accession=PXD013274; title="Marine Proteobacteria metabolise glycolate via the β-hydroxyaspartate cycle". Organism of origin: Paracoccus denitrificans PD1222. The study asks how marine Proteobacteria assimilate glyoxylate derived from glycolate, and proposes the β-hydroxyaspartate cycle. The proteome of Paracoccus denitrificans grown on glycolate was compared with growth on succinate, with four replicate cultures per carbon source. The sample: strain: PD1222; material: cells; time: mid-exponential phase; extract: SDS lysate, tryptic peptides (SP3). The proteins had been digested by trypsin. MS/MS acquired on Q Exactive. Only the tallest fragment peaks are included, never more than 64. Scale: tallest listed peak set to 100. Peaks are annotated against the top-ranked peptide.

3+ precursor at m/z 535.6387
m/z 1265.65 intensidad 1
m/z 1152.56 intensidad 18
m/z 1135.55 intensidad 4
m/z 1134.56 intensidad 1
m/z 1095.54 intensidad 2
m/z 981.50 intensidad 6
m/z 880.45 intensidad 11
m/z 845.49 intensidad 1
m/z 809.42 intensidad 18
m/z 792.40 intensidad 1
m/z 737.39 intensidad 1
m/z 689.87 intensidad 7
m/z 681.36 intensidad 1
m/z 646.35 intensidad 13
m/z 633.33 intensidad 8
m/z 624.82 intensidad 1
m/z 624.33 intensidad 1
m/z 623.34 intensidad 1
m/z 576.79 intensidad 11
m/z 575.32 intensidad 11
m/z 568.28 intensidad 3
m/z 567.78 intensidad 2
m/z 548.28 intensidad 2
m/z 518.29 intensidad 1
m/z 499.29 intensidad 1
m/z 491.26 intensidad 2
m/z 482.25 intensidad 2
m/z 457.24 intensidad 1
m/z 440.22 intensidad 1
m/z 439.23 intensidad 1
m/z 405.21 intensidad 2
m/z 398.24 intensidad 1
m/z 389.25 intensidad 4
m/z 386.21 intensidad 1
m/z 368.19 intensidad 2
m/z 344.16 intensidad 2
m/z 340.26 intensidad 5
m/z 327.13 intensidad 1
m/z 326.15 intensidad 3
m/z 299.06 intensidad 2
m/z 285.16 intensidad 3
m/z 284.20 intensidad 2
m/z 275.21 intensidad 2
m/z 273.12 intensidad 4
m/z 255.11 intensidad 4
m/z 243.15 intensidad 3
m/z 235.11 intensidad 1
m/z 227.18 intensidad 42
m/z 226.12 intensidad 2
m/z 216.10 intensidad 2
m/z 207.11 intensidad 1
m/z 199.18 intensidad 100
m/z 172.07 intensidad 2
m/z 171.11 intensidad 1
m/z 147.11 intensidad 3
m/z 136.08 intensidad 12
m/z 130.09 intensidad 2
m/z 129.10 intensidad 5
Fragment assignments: y1-H2O (129.10), y1-NH3 (130.09), Imm-Y (136.08), y1 (147.11), int. IG (171.11), int. GN (172.07), a2 (199.18), int. AY-CO (207.11), int. NT (216.10), b2 (227.18), int. AY (235.11), int. NK (243.15), int. GNT-H2O (255.11), int. GNT (273.12), y2 (275.21), int. LIG (284.20), int. IGN (285.16), b3 (340.26), int. GNTA (344.16), int. IGNT (386.21), y3 (389.25), int. LIGN (398.24), y7^2 (405.21), y9-H2O^2 (482.25), y9^2 (491.26), y4 (518.29), y10^2 (548.28), y11-H2O^2 (567.78), y11-NH3^2 (568.28), y5 (575.32), y11^2 (576.79), y12-H2O^2 (624.33), y12-NH3^2 (624.82), y12^2 (633.33), y6 (646.35), y13-NH3^2 (681.36), y13^2 (689.87), y7 (809.42), y8 (880.45), y9 (981.50), y10 (1095.54), y11-H2O (1134.56), y11-NH3 (1135.55), y11 (1152.56), y12 (1265.65)
Proposed peptide: LILIGNTAYAGENKK
Probability correct: 99%
Modified residues: none
Formula: C72H121N19O22
Error: +0.6 ppm
Bond coverage: 13 of 14
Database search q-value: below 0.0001
Source protein: Phosphoenolpyruvate carboxykinase (ATP) (pckA, A1B5Z2)
Residues: 186-200
Species: Paracoccus denitrificans
Precursor neutral mass: 1603.894 Da